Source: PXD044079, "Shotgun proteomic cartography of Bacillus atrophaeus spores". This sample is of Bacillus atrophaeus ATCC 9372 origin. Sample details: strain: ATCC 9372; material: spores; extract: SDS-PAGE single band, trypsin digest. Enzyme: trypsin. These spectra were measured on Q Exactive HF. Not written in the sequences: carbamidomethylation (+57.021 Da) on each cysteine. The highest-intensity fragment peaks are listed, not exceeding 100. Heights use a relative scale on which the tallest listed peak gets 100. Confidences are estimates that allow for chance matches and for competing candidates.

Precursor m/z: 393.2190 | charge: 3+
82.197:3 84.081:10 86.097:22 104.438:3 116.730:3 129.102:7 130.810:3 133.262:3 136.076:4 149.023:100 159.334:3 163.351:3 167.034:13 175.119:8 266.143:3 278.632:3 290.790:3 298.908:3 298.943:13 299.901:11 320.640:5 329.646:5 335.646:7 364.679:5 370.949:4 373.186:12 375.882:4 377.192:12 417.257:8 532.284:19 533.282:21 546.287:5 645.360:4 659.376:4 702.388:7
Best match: RGYVGLDNKR, near certain, 99%
Mods: none
Monoisotopic mass: 1176.6364 Da
Intensity explained: 32%
Bond coverage: 6 of 9
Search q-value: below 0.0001
Protein match: DNA topoisomerase 1 (topA, A0ABM5LW71)
Location: 490-499
Species: Bacillus atrophaeus
Observed mass: 1176.635 Da
Order not shown by the fragments: R1-Y3, N8-K9
Identified fragments:
K-NH3 immonium	84.081
L/I immonium	86.097
Y immonium	136.076
y1	175.119
b3	377.192
y3	417.257
y4	532.284
b5	533.282
y6	702.388